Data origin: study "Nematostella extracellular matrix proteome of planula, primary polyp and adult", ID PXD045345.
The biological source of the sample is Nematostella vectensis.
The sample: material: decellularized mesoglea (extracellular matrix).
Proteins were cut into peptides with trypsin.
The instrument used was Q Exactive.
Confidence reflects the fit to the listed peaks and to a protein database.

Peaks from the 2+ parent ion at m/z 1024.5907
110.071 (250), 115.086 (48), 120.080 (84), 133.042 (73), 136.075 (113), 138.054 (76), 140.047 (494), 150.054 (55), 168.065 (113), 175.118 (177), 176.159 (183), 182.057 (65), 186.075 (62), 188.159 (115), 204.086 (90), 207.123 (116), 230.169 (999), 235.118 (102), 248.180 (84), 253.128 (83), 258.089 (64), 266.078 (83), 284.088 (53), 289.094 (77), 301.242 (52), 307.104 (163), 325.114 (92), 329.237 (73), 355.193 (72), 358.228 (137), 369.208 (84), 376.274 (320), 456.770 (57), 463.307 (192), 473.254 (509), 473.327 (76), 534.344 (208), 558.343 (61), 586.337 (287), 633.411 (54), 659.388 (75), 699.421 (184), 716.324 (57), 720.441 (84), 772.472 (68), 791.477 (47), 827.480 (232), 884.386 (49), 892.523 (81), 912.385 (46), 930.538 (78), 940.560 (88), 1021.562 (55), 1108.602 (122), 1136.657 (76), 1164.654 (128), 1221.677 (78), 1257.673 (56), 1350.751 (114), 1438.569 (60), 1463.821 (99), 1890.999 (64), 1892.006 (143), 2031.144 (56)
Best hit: (tmt)-QDIIQLSETASVASK(tmt)
Estimated confidence: confident, 99%
Competing matches: none
Mods: a TMT 6/10/11-plex tag on the N-terminus and a TMT 6/10/11-plex tag on K15 | Elemental formula: C83[13C]8H156N20[15N]2O30 | Theoretical neutral mass: 2047.1567 Da | Error: +5.0 ppm | Intensity explained: 46% | Species: Nematostella vectensis | Measured neutral mass: 2047.167 Da | Order not shown by the fragments: none
Assignments: y1 = 376.274, y2 = 463.307, y3 = 534.344, y4 = 633.411, y5 = 720.441, y6 = 791.477, y7 = 892.523, y8 = 1021.562, y9 = 1108.602, y10 = 1221.677, b1 = 358.228, b2 = 473.254, b3 = 586.337, b4 = 699.421, b5 = 827.480, b6 = 940.560, b9 = 1257.673, a3 = 558.343, intact tag = 230.169